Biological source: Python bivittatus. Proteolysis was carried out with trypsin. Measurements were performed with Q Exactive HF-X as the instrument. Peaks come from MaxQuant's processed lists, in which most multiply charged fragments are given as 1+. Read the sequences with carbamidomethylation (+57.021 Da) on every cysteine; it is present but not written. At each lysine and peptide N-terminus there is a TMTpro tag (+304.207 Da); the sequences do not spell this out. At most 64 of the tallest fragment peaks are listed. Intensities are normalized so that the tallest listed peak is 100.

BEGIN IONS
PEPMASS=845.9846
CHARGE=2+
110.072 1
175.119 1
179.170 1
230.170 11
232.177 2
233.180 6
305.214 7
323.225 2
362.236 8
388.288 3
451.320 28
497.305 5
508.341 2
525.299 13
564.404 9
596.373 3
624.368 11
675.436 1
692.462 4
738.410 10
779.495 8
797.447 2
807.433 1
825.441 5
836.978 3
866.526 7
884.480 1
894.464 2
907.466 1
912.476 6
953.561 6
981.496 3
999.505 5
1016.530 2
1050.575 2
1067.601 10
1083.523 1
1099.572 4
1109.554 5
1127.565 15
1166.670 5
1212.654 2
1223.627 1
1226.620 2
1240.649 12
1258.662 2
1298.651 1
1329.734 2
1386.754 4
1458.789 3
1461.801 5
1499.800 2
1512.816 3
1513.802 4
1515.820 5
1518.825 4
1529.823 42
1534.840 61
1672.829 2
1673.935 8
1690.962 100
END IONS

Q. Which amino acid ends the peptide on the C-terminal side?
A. K, lysine.

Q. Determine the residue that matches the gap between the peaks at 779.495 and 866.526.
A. Delta = 87.031; match: serine (S) (residue mass 87.032).

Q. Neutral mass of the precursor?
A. Neutral mass: 1689.955 Da; formula: (m/z − 1.00728) × 2.

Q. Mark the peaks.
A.
y1 451.320
y2 564.404
y3 692.462
y4 779.495
y5 866.526
y6 953.561
y7 1067.601
y8 1166.670
y9 1329.734
b1 362.236
b2 525.299
b3 624.368
b4 738.410
b5 825.441
b6 912.476
b7 999.505
b8 1127.565
b9 1240.649
y3-NH3 675.436
y7-NH3 1050.575
b5-H2O 807.433
b6-H2O 894.464
b7-H2O 981.496
b8-H2O 1109.554
b9-NH3 1223.627
a2 497.305
a3 596.373
a5 797.447
a6 884.480
a8 1099.572
a9 1212.654
prec-H2O 2+ 836.978
prec 1690.962
whole tag 305.214

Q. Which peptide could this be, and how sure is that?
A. {"GYVNSSSQIK": "very strong, 99%"}

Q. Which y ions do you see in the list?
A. y1, y2, y3, y4, y5, y6, y7, y8 and y9.

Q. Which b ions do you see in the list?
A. b1, b2, b3, b4, b5, b6, b7, b8 and b9.

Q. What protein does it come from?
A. WD repeat-containing protein 44 (WDR44, A0A9F5IXM8), residues 828 to 837.